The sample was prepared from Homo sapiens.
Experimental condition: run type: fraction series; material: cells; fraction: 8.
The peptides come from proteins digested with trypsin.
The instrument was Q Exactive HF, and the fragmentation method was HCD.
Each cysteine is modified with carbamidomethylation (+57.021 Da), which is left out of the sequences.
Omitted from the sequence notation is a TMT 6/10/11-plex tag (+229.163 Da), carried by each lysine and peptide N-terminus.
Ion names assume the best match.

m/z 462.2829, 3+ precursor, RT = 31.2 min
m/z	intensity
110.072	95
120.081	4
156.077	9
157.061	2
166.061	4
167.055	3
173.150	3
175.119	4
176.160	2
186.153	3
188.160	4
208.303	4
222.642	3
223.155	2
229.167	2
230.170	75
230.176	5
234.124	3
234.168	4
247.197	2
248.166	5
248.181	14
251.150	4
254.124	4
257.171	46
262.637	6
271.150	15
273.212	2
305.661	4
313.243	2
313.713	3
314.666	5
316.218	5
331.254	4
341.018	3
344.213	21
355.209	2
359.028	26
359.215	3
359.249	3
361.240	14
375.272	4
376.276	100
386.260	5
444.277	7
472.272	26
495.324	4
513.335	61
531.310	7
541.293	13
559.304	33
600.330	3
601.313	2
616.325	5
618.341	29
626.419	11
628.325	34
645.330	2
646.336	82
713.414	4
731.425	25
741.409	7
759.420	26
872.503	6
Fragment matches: 110.07 -> imm(H), 223.16 -> internal LH-CO, 230.17 -> cleaved tag, 251.15 -> internal LH, 257.17 -> y2 2+, 313.71 -> y3 2+, 316.22 -> a1, 344.21 -> b1, 359.25 -> y1-NH3, 376.28 -> y1, 444.28 -> a2, 472.27 -> b2, 495.32 -> y2-H2O, 513.34 -> y2, 531.31 -> a3, 541.29 -> b3-H2O, 559.30 -> b3, 618.34 -> a4, 626.42 -> y3, 628.33 -> b4-H2O, 646.34 -> b4, 731.43 -> a5, 741.41 -> b5-H2O, 759.42 -> b5, 872.50 -> b6
Putative IDs:
  NQSSLLHK, 99%
Modified residues: only the fixed ones
Chemical formula: C55[13C]8H107N15[15N]2O17
Monoisotopic mass: 1383.8240 Da
Mass error: +2.1 ppm
Cleavages seen: 7 of 7
From protein: Chromodomain-helicase-DNA-binding protein 1-like (CHD1L, Q86WJ1)